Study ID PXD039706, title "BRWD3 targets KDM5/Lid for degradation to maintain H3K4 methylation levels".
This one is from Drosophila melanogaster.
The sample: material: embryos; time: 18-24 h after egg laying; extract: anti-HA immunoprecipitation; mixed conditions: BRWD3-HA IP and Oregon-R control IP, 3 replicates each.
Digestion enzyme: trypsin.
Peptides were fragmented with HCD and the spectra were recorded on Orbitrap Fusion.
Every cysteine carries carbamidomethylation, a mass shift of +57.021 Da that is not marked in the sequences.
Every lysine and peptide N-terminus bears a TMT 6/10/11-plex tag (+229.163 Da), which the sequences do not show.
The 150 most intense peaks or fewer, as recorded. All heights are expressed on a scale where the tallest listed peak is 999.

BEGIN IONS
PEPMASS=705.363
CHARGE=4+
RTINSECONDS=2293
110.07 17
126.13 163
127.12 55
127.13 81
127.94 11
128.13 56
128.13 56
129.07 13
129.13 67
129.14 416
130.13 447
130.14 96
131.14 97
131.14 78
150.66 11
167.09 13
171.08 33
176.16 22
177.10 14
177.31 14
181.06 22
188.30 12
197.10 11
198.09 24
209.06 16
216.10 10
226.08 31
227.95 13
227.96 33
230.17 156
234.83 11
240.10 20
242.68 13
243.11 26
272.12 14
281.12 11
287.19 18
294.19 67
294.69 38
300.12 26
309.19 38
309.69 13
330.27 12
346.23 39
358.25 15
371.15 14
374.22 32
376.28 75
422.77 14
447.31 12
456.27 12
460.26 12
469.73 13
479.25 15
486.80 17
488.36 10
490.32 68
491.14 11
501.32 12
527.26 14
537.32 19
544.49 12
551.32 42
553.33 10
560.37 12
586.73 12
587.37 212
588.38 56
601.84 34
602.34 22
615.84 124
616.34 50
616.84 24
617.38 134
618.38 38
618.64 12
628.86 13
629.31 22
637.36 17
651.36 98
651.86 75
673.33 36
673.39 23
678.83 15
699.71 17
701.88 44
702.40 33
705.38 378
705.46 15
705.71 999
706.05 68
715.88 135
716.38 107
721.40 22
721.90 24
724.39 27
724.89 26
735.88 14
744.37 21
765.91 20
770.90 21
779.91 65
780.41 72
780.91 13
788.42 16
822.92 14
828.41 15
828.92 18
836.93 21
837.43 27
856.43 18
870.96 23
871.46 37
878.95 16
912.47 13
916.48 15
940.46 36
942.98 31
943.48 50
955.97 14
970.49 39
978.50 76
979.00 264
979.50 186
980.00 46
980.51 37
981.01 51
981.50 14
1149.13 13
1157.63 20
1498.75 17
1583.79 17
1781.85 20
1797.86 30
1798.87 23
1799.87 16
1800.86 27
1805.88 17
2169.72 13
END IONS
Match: QKEQEEAEQNQSGATDPNK [0.99]
Modified residues: only the fixed ones
Explained intensity: 45%
Cleavages seen: 13 of 18
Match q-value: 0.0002
Taxon: Drosophila melanogaster
Order taken from the database: Q1-K2, Q11-T15
Peak annotations:
reporter ion	130.13
reporter ion	129.14
y3	587.37
reporter ion	126.13
whole tag	230.17
b8++	715.88
b6++	615.84
b8++ isotope	716.38
b7++	651.36
reporter ion	131.14
reporter ion	130.14
reporter ion	127.13
reporter ion	131.14
b7++ isotope	651.86
y1	376.28
b9++ isotope	780.41
y2	490.32
reporter ion	129.13
y3++	294.19
b9++	779.91
reporter ion	128.13
y3 isotope	588.38
reporter ion	128.13
reporter ion	127.12
b6++ isotope	616.34
b5++	551.32
y3++ isotope	294.69
y4	702.40
b6++ 2nd isotope	616.84
int. SGA-H2O	198.09
b9-H2O++	770.90
b10++	836.93
b10-NH3++ isotope	828.92
b4++	486.80
b10-NH3++	828.41
b2++	358.25
b3++	422.77
b9++ 2nd isotope	780.91
int. SGA	216.10